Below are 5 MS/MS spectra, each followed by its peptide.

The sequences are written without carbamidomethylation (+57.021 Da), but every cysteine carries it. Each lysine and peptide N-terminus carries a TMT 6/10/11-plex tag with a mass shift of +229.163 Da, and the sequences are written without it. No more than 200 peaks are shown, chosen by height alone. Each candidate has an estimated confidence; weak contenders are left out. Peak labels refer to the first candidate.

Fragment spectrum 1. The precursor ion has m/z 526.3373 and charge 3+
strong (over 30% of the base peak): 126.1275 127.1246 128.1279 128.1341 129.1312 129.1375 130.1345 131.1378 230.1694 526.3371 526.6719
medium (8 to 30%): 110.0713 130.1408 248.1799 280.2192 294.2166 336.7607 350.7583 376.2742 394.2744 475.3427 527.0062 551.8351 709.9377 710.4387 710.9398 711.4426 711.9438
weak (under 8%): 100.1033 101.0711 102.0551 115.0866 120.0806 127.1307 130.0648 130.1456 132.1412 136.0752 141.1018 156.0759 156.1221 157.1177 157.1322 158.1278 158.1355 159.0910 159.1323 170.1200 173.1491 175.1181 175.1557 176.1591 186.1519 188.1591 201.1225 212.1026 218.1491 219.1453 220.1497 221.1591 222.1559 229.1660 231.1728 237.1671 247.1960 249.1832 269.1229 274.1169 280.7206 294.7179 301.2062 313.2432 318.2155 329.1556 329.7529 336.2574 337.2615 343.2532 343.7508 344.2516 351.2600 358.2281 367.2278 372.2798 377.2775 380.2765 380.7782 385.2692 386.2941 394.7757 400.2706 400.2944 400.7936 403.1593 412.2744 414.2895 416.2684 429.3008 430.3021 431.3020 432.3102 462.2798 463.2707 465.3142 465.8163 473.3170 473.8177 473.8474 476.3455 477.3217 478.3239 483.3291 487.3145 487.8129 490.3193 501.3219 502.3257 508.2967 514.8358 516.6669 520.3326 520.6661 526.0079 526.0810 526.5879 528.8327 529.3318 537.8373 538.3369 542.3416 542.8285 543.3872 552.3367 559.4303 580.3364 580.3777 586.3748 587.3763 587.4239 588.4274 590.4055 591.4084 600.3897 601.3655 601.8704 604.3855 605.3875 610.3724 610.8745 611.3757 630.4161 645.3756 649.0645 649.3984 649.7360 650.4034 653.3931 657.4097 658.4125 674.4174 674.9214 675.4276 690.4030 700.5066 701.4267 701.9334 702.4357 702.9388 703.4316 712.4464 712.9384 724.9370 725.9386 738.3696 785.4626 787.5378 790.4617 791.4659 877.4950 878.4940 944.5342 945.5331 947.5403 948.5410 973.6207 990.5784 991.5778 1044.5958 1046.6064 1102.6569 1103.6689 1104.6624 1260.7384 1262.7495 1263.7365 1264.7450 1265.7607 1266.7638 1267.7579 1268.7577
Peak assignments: 376.27 (y1) | 475.34 (y2) | 604.39 (y3) | 790.46 (y4) | 877.50 (y5) | 990.58 (y6) | 587.42 (b1) | 294.22 (b1^2) | 700.51 (b2) | 350.76 (b2^2) | 787.54 (b3) | 394.27 (b3^2) | 973.62 (b4) | 487.31 (b4^2) | 1102.66 (b5) | 551.84 (b5^2) | 601.37 (b6^2) | 586.37 (y3-18) | 385.27 (b3-18^2) | 542.83 (b5-18^2) | 559.43 (a1) | 520.33 (precursor-18^3) | 526.34 (precursor^3) | 403.16 (int. SWE) | 102.06 (E immonium) | 159.09 (W immonium) | 230.17 (whole tag) | 126.13 (tag reporter) | 127.12 (tag reporter) | 127.13 (tag reporter) | 128.13 (tag reporter) | 128.13 (tag reporter) | 129.13 (tag reporter) | 129.14 (tag reporter) | 130.13 (tag reporter) | 130.14 (tag reporter) | 130.15 (tag reporter) | 131.14 (tag reporter) | 132.14 (tag reporter+i) | 231.17 (whole tag+i) | 294.72 (b1^2+i) | 351.26 (b2^2+i) | 377.28 (y1+i) | 394.78 (b3^2+i) | 476.35 (y2+i) | 487.81 (b4^2+i) | 520.67 (precursor-18^3+i) | 526.67 (precursor^3+i) | 527.01 (precursor^3+2i) | 552.34 (b5^2+i) | 587.38 (y3-18+i) | 588.43 (b1+i) | 601.87 (b6^2+i) | 605.39 (y3+i) | 791.47 (y4+i) | 878.49 (y5+i) | 991.58 (y6+i) | 1103.67 (b5+i)
Best hit: KISWEVK (firm)

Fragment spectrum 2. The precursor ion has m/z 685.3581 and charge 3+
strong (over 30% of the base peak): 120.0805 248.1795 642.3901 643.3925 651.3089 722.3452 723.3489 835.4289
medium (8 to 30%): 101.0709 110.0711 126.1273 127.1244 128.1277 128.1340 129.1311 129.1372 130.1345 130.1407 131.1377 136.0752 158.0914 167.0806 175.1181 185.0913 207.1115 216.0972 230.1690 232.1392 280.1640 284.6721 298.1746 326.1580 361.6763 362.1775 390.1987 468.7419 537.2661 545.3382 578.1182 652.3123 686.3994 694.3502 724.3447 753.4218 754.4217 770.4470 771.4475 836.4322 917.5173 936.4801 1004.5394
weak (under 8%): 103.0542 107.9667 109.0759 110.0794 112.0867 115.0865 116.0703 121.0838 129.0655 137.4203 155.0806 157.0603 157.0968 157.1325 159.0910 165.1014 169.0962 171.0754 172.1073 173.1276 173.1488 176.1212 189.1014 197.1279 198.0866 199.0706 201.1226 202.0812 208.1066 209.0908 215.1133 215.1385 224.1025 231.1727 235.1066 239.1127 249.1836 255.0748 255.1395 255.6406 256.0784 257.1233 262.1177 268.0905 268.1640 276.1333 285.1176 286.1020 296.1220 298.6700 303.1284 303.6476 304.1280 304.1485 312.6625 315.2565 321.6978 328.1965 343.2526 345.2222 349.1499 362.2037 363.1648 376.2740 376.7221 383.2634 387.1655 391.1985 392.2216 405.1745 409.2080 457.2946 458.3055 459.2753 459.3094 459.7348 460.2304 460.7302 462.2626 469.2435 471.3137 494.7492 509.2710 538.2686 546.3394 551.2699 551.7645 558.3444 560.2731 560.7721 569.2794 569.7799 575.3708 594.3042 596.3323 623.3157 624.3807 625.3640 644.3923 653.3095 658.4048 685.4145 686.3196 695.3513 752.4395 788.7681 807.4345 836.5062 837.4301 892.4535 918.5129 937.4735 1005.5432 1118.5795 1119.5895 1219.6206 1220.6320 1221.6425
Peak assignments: 175.12 (y1) | 232.14 (y2) | 345.22 (y3) | 458.31 (y4) | 545.34 (y5) | 642.39 (y6) | 321.70 (y6^2) | 770.45 (y7) | 917.52 (y8) | 1004.54 (y9) | 1118.58 (y10) | 390.20 (b1) | 537.27 (b2) | 651.31 (b3) | 722.35 (b4) | 835.43 (b5) | 936.48 (b6) | 158.09 (y1-17) | 215.11 (y2-17) | 328.20 (y3-17) | 624.38 (y6-18) | 625.36 (y6-17) | 752.44 (y7-18) | 753.42 (y7-17) | 376.72 (y7-18^2) | 362.20 (a1) | 509.27 (a2) | 623.32 (a3) | 694.35 (a4) | 807.43 (a5) | 157.10 (int. PS-28) | 167.08 (int. PS-18) | 173.13 (int. SL-28) | 185.09 (int. PS) | 197.13 (int. LT-18) | 198.09 (int. TN-18) | 201.12 (int. SL) | 202.08 (int. NS) | 207.11 (int. SF-28) | 215.14 (int. LT) | 216.10 (int. TN) | 235.11 (int. SF) | 262.12 (int. FN) | 276.13 (int. FQ) | 280.16 (int. PSL-18) | 285.12 (int. TNS-18) | 298.17 (int. PSL) | 303.13 (int. TNS) | 349.15 (int. NSF) | 363.16 (int. SFQ) | 101.07 (Q immonium) | 112.09 (R-17 immonium) | 120.08 (F immonium) | 230.17 (whole tag) | 126.13 (tag reporter) | 127.12 (tag reporter) | 128.13 (tag reporter) | 128.13 (tag reporter) | 129.13 (tag reporter) | 129.14 (tag reporter) | 130.13 (tag reporter) | 130.14 (tag reporter) | 131.14 (tag reporter) | 121.08 (F immonium+i) | 176.12 (y1+i) | 231.17 (whole tag+i) | 391.20 (b1+i) | 459.31 (y4+i) | 538.27 (b2+i) | 546.34 (y5+i) | 643.39 (y6+i) | 644.39 (y6+2i) | 652.31 (b3+i) | 653.31 (b3+2i) | 695.35 (a4+i) | 723.35 (b4+i) | 754.42 (y7-17+i) | 771.45 (y7+i) | 836.43 (b5+i) | 837.43 (b5+2i) | 918.51 (y8+i) | 1005.54 (y9+i) | 1119.59 (y10+i)
Best hit: CFNALTNSFQPSLLGR (firm)

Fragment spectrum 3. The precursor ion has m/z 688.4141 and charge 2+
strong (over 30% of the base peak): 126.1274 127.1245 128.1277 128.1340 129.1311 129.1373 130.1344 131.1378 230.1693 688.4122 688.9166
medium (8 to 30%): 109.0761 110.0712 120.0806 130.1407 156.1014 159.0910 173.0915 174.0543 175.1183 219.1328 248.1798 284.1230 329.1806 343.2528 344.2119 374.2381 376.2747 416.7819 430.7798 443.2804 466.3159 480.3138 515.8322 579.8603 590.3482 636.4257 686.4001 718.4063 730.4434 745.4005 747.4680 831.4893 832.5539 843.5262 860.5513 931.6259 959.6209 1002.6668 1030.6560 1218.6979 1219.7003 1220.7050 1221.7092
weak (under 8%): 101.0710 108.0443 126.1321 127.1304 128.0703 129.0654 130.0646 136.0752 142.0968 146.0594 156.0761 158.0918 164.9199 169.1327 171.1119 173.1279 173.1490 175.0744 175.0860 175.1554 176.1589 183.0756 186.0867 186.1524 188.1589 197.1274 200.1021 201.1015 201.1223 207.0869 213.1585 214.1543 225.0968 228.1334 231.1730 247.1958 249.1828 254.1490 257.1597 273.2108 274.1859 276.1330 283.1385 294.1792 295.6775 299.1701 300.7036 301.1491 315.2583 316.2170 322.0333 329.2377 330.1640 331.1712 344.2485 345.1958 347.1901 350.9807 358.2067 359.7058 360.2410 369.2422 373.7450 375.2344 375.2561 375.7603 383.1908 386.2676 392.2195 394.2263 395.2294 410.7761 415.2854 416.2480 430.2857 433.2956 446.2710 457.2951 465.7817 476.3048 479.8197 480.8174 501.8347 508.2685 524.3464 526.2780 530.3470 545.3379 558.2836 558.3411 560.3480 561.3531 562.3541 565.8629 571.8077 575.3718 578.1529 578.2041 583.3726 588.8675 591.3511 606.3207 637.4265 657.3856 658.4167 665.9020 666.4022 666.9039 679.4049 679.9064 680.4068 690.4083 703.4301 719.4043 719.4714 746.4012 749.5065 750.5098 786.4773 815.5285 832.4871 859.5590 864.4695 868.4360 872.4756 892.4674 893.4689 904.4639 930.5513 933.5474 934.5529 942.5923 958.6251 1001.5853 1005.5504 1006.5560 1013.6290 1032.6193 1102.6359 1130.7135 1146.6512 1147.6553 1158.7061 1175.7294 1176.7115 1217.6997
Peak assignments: 175.12 (y1) | 274.19 (y2) | 375.23 (y3) | 446.27 (y4) | 545.34 (y5) | 658.42 (y6) | 786.48 (y7) | 933.55 (y8) | 1032.62 (y9) | 344.21 (b1) | 443.28 (b2) | 590.35 (b3) | 718.41 (b4) | 831.49 (b5) | 930.55 (b6) | 1001.59 (b7) | 1102.64 (b8) | 158.09 (y1-17) | 257.16 (y2-17) | 358.21 (y3-17) | 316.22 (a1) | 415.29 (a2) | 562.35 (a3) | 690.41 (a4) | 679.40 (precursor-18^2) | 679.91 (precursor-17^2) | 688.41 (precursor^2) | 101.07 (Q immonium) | 120.08 (F immonium) | 230.17 (whole tag) | 126.13 (tag reporter) | 126.13 (tag reporter) | 127.12 (tag reporter) | 127.13 (tag reporter) | 128.13 (tag reporter) | 128.13 (tag reporter) | 129.13 (tag reporter) | 129.14 (tag reporter) | 130.13 (tag reporter) | 130.14 (tag reporter) | 131.14 (tag reporter) | 231.17 (whole tag+i) | 591.35 (b3+i) | 680.41 (precursor-17^2+i) | 688.92 (precursor^2+i) | 719.40 (b4+i) | 832.49 (b5+i) | 934.55 (y8+i)
Best hit: NVFQLVATVR (firm)

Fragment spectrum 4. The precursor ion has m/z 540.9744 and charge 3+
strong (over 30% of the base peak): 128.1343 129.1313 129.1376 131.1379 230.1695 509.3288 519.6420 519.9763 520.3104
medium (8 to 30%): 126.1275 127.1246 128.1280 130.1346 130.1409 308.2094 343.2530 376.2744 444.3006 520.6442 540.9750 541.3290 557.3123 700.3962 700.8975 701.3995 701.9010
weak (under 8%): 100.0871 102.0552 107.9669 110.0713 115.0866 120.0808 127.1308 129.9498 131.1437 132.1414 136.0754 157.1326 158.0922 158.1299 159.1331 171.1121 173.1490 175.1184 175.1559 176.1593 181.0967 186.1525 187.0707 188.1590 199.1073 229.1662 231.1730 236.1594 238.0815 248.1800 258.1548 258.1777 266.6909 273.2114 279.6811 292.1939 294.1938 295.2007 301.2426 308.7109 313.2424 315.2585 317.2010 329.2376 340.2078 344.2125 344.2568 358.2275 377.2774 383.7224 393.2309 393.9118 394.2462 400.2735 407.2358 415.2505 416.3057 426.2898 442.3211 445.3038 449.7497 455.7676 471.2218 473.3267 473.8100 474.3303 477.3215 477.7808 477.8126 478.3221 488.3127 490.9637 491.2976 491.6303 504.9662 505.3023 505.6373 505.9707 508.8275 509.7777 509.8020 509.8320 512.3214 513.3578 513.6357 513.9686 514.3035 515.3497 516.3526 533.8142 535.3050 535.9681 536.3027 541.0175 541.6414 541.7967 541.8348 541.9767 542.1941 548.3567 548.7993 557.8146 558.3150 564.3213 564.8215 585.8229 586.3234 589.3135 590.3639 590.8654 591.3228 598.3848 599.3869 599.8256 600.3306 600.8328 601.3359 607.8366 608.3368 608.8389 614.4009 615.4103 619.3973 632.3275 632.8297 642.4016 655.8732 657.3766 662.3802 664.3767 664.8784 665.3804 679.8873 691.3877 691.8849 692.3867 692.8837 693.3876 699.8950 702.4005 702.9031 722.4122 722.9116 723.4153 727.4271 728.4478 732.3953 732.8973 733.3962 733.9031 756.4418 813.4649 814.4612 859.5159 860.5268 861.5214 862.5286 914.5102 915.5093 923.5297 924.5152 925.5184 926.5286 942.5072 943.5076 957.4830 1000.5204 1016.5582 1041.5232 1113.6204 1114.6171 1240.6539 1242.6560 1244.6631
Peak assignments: 376.27 (y1) | 266.69 (y2^2) | 340.21 (y3^2) | 589.31 (y8^2) | 343.25 (b1) | 444.30 (b2) | 642.40 (b4) | 756.44 (b5) | 813.46 (b6) | 942.51 (b7) | 515.35 (y2-17) | 258.18 (y2-17^2) | 615.41 (y3-64) | 662.38 (y3-17) | 308.21 (y3-64^2) | 1016.56 (y7-64) | 1113.62 (y8-64) | 557.31 (y8-64^2) | 426.29 (b2-18) | 315.26 (a1) | 416.31 (a2) | 513.36 (a3) | 614.40 (a4) | 728.45 (a5) | 914.51 (a7) | 519.64 (precursor-64^3) | 540.98 (precursor^3) | 102.06 (E immonium) | 230.17 (whole tag) | 126.13 (tag reporter) | 127.12 (tag reporter) | 127.13 (tag reporter) | 128.13 (tag reporter) | 128.13 (tag reporter) | 129.13 (tag reporter) | 129.14 (tag reporter) | 130.13 (tag reporter) | 130.14 (tag reporter) | 131.14 (tag reporter) | 131.14 (tag reporter) | 132.14 (tag reporter+i) | 231.17 (whole tag+i) | 308.71 (y3-64^2+i) | 344.26 (b1+i) | 377.28 (y1+i) | 445.30 (b2+i) | 516.35 (y2-17+i) | 519.98 (precursor-64^3+i) | 520.31 (precursor-64^3+2i) | 520.64 (precursor-64^3+3i) | 557.81 (y8-64^2+i) | 558.32 (y8-64^2+2i) | 814.46 (b6+i) | 915.51 (a7+i) | 943.51 (b7+i) | 1114.62 (y8-64+i)
Best hit: LTPTNGEM[+15.9949]RK (good)

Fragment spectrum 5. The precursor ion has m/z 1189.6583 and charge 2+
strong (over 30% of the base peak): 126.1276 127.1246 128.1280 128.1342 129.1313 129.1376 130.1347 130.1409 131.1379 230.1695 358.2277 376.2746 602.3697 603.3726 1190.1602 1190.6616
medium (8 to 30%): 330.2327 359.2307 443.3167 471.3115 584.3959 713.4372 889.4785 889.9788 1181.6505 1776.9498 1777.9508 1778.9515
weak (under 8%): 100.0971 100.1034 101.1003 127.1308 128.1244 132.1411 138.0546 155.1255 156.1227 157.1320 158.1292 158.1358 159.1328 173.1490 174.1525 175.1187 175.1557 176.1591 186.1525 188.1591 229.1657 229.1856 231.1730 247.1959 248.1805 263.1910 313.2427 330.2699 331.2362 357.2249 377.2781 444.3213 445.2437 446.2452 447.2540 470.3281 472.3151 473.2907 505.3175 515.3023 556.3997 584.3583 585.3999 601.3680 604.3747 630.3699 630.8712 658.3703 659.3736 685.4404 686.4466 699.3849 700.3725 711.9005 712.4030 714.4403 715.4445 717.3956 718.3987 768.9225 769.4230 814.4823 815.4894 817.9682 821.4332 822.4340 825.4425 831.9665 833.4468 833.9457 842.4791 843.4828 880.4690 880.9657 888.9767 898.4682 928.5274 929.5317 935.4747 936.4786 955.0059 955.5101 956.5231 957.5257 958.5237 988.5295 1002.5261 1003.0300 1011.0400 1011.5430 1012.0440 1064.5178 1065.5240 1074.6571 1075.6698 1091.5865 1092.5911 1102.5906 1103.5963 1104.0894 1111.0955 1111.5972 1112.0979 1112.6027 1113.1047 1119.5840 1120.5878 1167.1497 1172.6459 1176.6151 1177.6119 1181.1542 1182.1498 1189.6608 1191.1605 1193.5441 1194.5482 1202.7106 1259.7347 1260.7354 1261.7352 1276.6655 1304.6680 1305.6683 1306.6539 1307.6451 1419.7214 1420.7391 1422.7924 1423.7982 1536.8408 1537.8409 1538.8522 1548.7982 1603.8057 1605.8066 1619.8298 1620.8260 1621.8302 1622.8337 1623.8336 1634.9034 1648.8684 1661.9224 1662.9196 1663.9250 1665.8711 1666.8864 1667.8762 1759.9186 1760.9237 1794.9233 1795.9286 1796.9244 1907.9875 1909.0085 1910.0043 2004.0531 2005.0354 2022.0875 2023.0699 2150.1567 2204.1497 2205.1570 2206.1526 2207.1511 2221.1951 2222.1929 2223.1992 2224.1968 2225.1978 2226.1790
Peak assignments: 376.27 (y1) | 505.32 (y2) | 602.37 (y3) | 717.40 (y4) | 1074.66 (y5) | 1202.71 (y6) | 1259.73 (y7) | 630.37 (y7^2) | 1422.79 (y8) | 711.90 (y8^2) | 1536.84 (y9) | 768.92 (y9^2) | 1665.87 (y10) | 833.45 (y10^2) | 1794.92 (y11) | 1011.04 (y13^2) | 358.23 (b1) | 471.31 (b2) | 584.40 (b3) | 713.44 (b4) | 842.48 (b5) | 956.52 (b6) | 1119.58 (b7) | 1176.62 (b8) | 1304.67 (b9) | 1661.92 (b10) | 1776.95 (b11) | 888.98 (b11^2) | 584.36 (y3-18) | 699.38 (y4-18) | 700.37 (y4-17) | 1648.87 (y10-17) | 2004.05 (y13-17) | 1002.53 (y13-17^2) | 1759.92 (b11-17) | 880.47 (b11-17^2) | 330.23 (a1) | 443.32 (a2) | 556.40 (a3) | 685.44 (a4) | 814.48 (a5) | 928.53 (a6) | 1091.59 (a7) | 1276.67 (a9) | 1181.15 (precursor-17^2) | 1189.66 (precursor^2) | 473.29 (int. KD) | 658.37 (int. GQKD) | 230.17 (whole tag) | 126.13 (tag reporter) | 127.12 (tag reporter) | 127.13 (tag reporter) | 128.12 (tag reporter) | 128.13 (tag reporter) | 128.13 (tag reporter) | 129.13 (tag reporter) | 129.14 (tag reporter) | 130.13 (tag reporter) | 130.14 (tag reporter) | 131.14 (tag reporter) | 132.14 (tag reporter+i) | 231.17 (whole tag+i) | 331.24 (a1+i) | 359.23 (b1+i) | 377.28 (y1+i) | 444.32 (a2+i) | 472.32 (b2+i) | 585.40 (b3+i) | 603.37 (y3+i) | 604.37 (y3+2i) | 630.87 (y7^2+i) | 659.37 (int. GQKD+i) | 686.45 (a4+i) | 712.40 (y8^2+i) | 714.44 (b4+i) | 715.44 (b4+2i) | 718.40 (y4+i) | 769.42 (y9^2+i) | 815.49 (a5+i) | 843.48 (b5+i) | 880.97 (b11-17^2+i) | 929.53 (a6+i) | 957.53 (b6+i) | 958.52 (b6+2i) | 1003.03 (y13-17^2+i) | 1075.67 (y5+i) | 1092.59 (a7+i) | 1120.59 (b7+i) | 1177.61 (b8+i) | 1260.74 (y7+i) | 1261.74 (y7+2i) | 1305.67 (b9+i) | 1537.84 (y9+i) | 1538.85 (y9+2i) | 1662.92 (b10+i) | 1663.93 (b10+2i) | 1760.92 (b11-17+i)
Best hit: QILEENYGQKDPEK (firm)

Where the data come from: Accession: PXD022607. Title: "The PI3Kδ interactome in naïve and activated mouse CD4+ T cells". The sample was prepared from Mus musculus. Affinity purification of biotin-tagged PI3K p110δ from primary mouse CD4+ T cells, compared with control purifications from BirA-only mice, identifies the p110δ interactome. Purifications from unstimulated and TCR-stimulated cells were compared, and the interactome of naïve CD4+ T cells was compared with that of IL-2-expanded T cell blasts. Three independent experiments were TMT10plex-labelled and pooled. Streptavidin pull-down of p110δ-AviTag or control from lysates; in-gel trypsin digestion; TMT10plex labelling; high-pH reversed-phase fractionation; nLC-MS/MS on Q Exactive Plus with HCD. Proteins were cut into peptides with trypsin. How were the spectra acquired? On Q Exactive Plus, using HCD.